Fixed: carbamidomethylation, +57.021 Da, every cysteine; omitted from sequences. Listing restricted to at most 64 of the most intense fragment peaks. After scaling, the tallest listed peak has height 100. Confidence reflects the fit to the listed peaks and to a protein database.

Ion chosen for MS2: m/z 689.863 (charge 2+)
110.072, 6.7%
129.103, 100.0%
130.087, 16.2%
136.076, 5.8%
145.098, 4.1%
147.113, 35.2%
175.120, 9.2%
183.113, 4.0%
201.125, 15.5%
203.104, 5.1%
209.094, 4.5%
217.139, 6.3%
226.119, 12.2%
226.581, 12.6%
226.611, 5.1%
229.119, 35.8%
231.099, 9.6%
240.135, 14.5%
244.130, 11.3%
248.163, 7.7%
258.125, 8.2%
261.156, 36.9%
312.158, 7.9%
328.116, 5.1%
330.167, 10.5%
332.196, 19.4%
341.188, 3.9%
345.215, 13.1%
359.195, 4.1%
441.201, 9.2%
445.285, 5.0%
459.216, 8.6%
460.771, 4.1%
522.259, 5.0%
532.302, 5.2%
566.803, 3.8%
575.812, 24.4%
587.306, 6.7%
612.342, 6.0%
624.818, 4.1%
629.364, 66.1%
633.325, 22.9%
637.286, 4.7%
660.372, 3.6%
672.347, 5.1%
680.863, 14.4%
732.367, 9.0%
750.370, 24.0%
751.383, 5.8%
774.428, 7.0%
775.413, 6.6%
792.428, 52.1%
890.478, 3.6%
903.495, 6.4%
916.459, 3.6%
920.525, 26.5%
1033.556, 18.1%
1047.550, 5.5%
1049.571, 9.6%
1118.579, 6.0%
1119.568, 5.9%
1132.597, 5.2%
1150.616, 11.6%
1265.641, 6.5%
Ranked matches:
* IDTEKYPSLANK | 0.98
Calculated mass: 1377.7140 Da | Explained intensity: 78% | Backbone bonds with an ion: 10 of 11 | Residues whose order the peaks leave open: P7-S8
Peaks accounted for: 129.10 [y(1)-H2O]; 130.09 [y(1)-NH3]; 136.08 [imm(Y)]; 147.11 [y(1)]; 201.13 [a(2)]; 203.10 [internal TE-CO]; 229.12 [b(2)]; 231.10 [internal TE]; 244.13 [y(2)-NH3]; 261.16 [y(2)]; 312.16 [b(3)-H2O]; 330.17 [b(3)]; 332.20 [y(3)]; 359.20 [internal TEK]; 441.20 [b(4)-H2O]; 445.29 [y(4)]; 459.22 [b(4)]; 460.77 [y(8)++]; 522.26 [internal TEKY]; 566.80 [y(10)-H2O++]; 575.81 [y(10)++]; 587.31 [b(5)]; 612.34 [y(6)-NH3]; 624.82 [y(11)-NH3++]; 629.36 [y(6)]; 633.33 [y(11)++]; 680.86 [parent-H2O++]; 732.37 [b(6)-H2O]; 750.37 [b(6)]; 792.43 [y(7)]; 903.50 [y(8)-NH3]; 920.53 [y(8)]; 1047.55 [b(9)]; 1049.57 [y(9)]; 1118.58 [b(10)]; 1132.60 [y(10)-H2O]; 1150.62 [y(10)]; 1265.64 [y(11)]

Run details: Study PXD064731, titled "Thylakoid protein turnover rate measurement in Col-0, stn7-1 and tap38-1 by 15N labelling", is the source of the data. The sample was sourced from Arabidopsis thaliana. The study asks how state transitions affect thylakoid protein turnover in Arabidopsis. In vivo 15N labelling was used to measure turnover rates in wild type Col-0 and in stn7-1 and tap38-1 knockout mutants, which are locked in State I and State II respectively. Only two wild-type runs, at labelling time points T0 and T1, are present here. Sample conditions: strain: Col-0; genotype: wild type; treatment: 15N metabolic labelling. Enzyme used for proteolysis: trypsin. The instrument was Orbitrap Exploris 240, and the fragmentation method was HCD.